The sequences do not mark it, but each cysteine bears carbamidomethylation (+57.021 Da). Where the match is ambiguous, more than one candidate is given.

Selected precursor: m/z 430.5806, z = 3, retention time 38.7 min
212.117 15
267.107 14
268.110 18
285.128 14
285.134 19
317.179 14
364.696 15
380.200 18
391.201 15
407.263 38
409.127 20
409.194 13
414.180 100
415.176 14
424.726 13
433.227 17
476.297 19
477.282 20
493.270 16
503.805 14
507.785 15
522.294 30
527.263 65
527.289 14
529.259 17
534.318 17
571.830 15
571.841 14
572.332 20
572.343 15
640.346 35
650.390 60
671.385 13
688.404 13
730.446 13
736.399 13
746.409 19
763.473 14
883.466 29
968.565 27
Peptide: FHELIKDFLK 0.99
Elemental formula: C63H96N14O15
Precursor error: +1.6 ppm
Intensity explained: 55%
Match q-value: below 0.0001
Observed mass: 1288.720 Da
Peak assignments: int HE at 267.11; b2 at 285.13; y5-NH3++ at 317.18; int KDF at 391.20; y3 at 407.26; b3 at 414.18; b7-H2O++ at 433.23; y4 at 522.29; b4 at 527.26; y9++ at 571.83; y9++ iso1 at 572.33; b5 at 640.35; y5 at 650.39; y6 at 763.47; b7 at 883.47

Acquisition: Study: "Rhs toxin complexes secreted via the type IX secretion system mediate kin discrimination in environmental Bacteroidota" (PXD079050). Sample from Chryseobacterium nematophagum. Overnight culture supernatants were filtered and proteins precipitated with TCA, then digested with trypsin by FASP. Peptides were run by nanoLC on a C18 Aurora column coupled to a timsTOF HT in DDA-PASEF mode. Recorded for this sample: material: culture supernatant (secreted proteins); genotype: wild type; time: overnight culture; extract: TCA precipitation. Peptides were produced with trypsin as the protease. Measurements were performed with timsTOF HT as the instrument.